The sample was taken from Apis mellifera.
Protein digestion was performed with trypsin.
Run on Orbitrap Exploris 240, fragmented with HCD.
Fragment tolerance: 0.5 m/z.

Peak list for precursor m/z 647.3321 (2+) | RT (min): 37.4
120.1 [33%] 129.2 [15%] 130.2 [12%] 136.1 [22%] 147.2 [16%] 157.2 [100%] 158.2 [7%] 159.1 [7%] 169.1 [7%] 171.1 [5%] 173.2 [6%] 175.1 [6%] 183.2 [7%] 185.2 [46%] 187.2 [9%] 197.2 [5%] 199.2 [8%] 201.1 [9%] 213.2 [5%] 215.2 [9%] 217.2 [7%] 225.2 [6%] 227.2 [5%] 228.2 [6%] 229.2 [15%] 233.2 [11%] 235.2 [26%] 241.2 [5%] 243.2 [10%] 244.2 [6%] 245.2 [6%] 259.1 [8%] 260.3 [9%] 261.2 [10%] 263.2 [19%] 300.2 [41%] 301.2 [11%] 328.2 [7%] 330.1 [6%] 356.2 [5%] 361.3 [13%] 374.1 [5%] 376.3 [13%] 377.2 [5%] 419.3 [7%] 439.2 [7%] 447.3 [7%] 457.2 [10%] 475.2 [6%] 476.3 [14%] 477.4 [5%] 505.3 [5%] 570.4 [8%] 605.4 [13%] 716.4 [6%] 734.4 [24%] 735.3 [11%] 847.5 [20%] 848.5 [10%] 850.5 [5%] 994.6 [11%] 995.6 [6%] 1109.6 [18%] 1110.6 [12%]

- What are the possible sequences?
  ALDFLEEDTIK (0.99)

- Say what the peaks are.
  120.1 [imm F], 129.2 [y1-H2O], 147.2 [y1], 157.2 [a2], 185.2 [b2], 243.2 [y2-NH3], 260.3 [y2], 300.2 [b3], 361.3 [y3], 419.3 [a4], 447.3 [b4], 476.3 [y4], 477.4 [y4 M+1], 605.4 [y5], 716.4 [y6-H2O], 734.4 [y6], 735.3 [y6 M+1], 847.5 [y7], 848.5 [y7 M+1], 994.6 [y8], 995.6 [y8 M+1], 1109.6 [y9], 1110.6 [y9 M+1]

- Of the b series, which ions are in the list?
  b2, b3 and b4.